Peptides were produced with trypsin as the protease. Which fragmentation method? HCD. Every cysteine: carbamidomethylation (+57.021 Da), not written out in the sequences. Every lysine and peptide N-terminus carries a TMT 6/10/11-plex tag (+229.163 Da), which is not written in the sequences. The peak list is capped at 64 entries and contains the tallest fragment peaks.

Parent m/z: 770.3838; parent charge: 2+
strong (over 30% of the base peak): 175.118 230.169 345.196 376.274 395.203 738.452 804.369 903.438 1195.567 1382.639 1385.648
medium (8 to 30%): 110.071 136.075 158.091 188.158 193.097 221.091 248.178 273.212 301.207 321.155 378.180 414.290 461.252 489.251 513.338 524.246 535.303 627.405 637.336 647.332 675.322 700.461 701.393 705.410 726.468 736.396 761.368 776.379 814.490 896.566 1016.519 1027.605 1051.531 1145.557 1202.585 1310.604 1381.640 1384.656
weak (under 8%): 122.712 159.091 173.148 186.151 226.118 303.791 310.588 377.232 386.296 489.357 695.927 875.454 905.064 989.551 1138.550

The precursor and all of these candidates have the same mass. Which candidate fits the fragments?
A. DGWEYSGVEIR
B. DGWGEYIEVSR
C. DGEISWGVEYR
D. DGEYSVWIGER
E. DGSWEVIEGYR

Select E (DGSWEVIEGYR). The matched b and y ions number 4 for A, 4 for B, 5 for C, 4 for D and 15 for E.

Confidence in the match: 99%
Annotated peaks:
m/z 175.118: y1 +R
m/z 395.203: y3 +GY
m/z 524.246: y4 +E
m/z 637.336: y5 +I
m/z 736.396: y6 +V
m/z 1138.550: y9 +SWE
m/z 1195.567: y10 +G
m/z 345.196: b1 +D
m/z 489.251: b3 +GS
m/z 675.322: b4 +W
m/z 804.369: b5 +E
m/z 903.438: b6 +V
m/z 1016.519: b7 +I
m/z 1145.557: b8 +E
m/z 1202.585: b9 +G
m/z 158.091: y1-NH3
m/z 321.155: y2-NH3
m/z 378.180: y3-NH3
m/z 461.252: a3
m/z 647.332: a4
m/z 776.379: a5
m/z 761.368: precursor-H2O++
m/z 193.097: GY-CO internal
m/z 221.091: GY internal
m/z 136.075: imm Y
m/z 159.091: imm W
m/z 230.169: tag ion